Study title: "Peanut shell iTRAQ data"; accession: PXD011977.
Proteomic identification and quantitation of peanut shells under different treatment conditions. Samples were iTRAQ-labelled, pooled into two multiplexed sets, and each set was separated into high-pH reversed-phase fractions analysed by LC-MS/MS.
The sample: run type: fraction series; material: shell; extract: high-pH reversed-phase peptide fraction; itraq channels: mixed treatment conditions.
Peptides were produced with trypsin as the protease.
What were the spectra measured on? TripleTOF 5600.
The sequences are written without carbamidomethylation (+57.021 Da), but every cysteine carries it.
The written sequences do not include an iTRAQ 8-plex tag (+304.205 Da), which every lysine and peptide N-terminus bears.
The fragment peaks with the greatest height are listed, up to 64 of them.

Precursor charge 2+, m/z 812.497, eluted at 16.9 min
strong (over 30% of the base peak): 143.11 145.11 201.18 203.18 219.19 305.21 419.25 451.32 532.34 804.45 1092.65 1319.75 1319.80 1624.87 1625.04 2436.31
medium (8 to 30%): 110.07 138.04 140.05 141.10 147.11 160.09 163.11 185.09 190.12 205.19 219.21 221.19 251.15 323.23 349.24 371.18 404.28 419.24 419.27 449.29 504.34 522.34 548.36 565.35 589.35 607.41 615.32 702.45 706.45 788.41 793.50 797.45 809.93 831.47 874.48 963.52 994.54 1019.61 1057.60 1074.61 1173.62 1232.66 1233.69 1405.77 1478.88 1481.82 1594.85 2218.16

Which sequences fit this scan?
NIGLESVGVK (firm)

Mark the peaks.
[(419.25, "b1"), (451.32, "y1"), (504.34, "a2"), (532.34, "b2"), (589.35, "b3"), (607.41, "y3"), (702.45, "b4"), (793.50, "y5"), (831.47, "b5"), (1057.60, "b8-NH3"), (1074.61, "b8"), (1092.65, "y8")]